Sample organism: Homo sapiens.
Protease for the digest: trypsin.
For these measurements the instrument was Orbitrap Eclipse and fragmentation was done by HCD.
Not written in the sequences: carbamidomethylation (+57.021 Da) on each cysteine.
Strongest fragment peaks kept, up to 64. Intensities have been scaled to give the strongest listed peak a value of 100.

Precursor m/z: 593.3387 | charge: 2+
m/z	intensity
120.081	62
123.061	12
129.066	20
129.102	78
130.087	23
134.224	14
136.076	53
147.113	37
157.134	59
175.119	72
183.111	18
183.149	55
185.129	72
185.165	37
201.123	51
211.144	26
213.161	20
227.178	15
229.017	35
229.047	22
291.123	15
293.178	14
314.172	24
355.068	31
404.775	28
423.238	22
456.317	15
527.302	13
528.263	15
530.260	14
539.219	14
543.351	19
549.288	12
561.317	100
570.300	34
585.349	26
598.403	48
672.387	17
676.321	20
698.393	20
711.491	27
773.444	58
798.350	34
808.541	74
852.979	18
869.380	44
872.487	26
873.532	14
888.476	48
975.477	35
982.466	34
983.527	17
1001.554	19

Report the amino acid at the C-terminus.
Lysine (K)

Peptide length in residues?
11 residues.

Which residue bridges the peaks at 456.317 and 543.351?
Gap: 87.034 | Match: serine (S) | Residue mass: 87.032

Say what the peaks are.
147.113 y1, 456.317 y4, 543.351 y5, 773.444 y7, 1001.554 y9, 185.129 b2, 314.172 b3, 129.102 y1-H2O, 130.087 y1-NH3, 157.134 a2

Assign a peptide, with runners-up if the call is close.
ALEVTESPLVK (99%)

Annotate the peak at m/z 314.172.
The peak at m/z 314.172 is the ion b3, which here means the first 3 residues (ALE), charge 1+.